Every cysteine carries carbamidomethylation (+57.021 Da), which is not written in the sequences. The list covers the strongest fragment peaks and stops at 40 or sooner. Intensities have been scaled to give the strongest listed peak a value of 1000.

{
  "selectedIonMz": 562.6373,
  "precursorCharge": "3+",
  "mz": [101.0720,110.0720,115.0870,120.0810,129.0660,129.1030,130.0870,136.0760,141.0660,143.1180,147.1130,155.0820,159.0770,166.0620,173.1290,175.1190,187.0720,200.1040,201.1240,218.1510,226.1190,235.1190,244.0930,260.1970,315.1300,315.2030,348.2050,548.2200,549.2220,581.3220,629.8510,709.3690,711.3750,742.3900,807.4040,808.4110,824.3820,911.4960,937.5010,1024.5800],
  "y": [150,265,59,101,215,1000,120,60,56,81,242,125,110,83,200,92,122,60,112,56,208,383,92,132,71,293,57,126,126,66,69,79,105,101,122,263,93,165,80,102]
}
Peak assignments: y1 +K 147.1130, y2 +A 218.1510, y3 +P 315.2030, y7 711.3750, y9 +SL 911.4960, y10 +I 1024.5800, y11²⁺ +H 581.3220, y12²⁺ +P 629.8510, b2 +AG 129.0660, b3 +A 200.1040, b4 +D 315.1300, y1-H2O 129.1030, y1-NH3 130.0870, y2-NH3 201.1240, a2 101.0720, internal GAD 244.0930, internal IPH 348.2050, immonium H 110.0720
Candidates:
#1 AGADIPHISLSTAHPAK (confident, 99%)
Monoisotopic mass: 1684.8897 Da
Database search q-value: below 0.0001
Protein's organism: Neurospora crassa
Measured neutral mass: 1684.890 Da
Order not fixed by the main ion series: A1-G2, S9-L10, S11-H14

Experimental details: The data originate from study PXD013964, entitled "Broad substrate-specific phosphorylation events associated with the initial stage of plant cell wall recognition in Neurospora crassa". organism=Neurospora crassa. The sample: strain: FGSC 2489; genotype: wild type; medium: Vogel's salts, pre-grown on 2% sucrose; treatment: D-galacturonic acid + L-rhamnose; dose: 1 mM each; time: 2 minute. For digestion, trypsin was used. The spectra were recorded on Q Exactive.